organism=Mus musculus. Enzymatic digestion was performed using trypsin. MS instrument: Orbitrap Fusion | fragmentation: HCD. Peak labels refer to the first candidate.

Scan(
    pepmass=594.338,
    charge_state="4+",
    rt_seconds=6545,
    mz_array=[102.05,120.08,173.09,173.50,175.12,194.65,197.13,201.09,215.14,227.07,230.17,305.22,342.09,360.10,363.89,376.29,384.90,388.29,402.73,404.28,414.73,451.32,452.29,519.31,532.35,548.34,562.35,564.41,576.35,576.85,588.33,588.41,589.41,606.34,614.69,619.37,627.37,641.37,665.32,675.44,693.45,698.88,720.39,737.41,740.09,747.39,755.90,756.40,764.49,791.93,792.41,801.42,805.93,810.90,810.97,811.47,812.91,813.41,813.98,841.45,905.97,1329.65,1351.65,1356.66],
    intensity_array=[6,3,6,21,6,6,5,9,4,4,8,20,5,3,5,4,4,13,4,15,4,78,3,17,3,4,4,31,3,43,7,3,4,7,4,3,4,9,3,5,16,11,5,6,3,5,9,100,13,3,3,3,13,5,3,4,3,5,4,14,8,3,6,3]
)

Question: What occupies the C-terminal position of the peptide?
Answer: Lysine (K).

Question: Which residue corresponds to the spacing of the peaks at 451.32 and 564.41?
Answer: The separation is 113.09, consistent with leucine or isoleucine (L/I) at residue mass 113.08.

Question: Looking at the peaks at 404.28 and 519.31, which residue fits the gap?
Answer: The observed gap, 115.03, agrees with the residue mass of aspartate (D), 115.03.

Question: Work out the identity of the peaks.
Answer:
451.32,y1 +K[+304.2071]
564.41,y2 +L
693.45,y3 +E
764.49,y4 +A
404.28,b1 +[+304.2071]-V
519.31,b2 +D
606.34,b3 +S
720.39,b4 +N
576.85,b5²⁺ +K[+304.2071]
641.37,b6²⁺ +E
698.88,b7²⁺ +D
756.40,b8²⁺ +D
805.93,b9²⁺ +V
841.45,b10²⁺ +A
905.97,b11²⁺ +E
675.44,y3-H2O
588.33,b3-H2O
747.39,b8-H2O²⁺
376.29,a1
173.09,internal AE-CO
201.09,internal AE
342.09,internal EDD-H2O
360.10,internal EDD
562.35,internal K[+304.2071]E
792.41,internal K[+304.2071]EDD
102.05,immonium E
305.22,intact tag

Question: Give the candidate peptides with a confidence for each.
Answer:
  [+304.2071]-VDSNK[+304.2071]EDDVAELK[+304.2071] (0.99)

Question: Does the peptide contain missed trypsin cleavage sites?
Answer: 1 found, after K5.

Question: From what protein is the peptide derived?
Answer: Rap1 GTPase-GDP dissociation stimulator 1 (Rap1gds1, E9Q912), residues 278 to 290; the same sequence is also encoded elsewhere (other genes: 1).

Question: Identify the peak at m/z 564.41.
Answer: At m/z 564.41 the ion is y2, which denotes the last 2 residues (LK), charge 1+.

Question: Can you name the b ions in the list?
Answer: b1, b2, b3, b4, b5, b6, b7, b8, b9, b10 and b11.